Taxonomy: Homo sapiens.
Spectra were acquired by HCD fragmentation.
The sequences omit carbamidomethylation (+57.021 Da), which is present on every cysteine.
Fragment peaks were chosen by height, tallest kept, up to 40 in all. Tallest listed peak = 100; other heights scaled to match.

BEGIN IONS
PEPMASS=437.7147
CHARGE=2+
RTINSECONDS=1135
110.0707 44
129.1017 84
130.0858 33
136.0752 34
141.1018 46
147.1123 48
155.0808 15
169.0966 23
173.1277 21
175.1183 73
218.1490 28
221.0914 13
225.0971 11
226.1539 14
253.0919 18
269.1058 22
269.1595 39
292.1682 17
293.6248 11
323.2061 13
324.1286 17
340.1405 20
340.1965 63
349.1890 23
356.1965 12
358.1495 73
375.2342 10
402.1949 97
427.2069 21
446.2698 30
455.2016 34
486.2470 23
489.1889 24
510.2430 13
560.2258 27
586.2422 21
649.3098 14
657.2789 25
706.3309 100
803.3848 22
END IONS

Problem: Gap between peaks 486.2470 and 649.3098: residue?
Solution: They sit 163.0628 apart, and that matches tyrosine (Y) (residue mass 163.0633).

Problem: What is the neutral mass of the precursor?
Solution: Taking the proton mass 1.00728 off the m/z and then multiplying by 2 gives 873.415 Da.

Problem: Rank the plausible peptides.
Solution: APGYHMAK (99%)

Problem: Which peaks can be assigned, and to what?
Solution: 110.07 -> imm(H), 129.10 -> y1-H2O, 130.09 -> y1-NH3, 136.08 -> imm(Y), 141.10 -> a2, 147.11 -> y1, 155.08 -> int PG, 169.10 -> b2, 218.15 -> y2, 221.09 -> int GY, 269.11 -> int HM, 340.14 -> int HMA, 349.19 -> y3, 358.15 -> int GYH, 402.19 -> y7++, 455.20 -> int PGYH, 486.25 -> y4, 489.19 -> int GYHM, 586.24 -> int PGYHM, 649.31 -> y5, 657.28 -> b6, 706.33 -> y6, 803.38 -> y7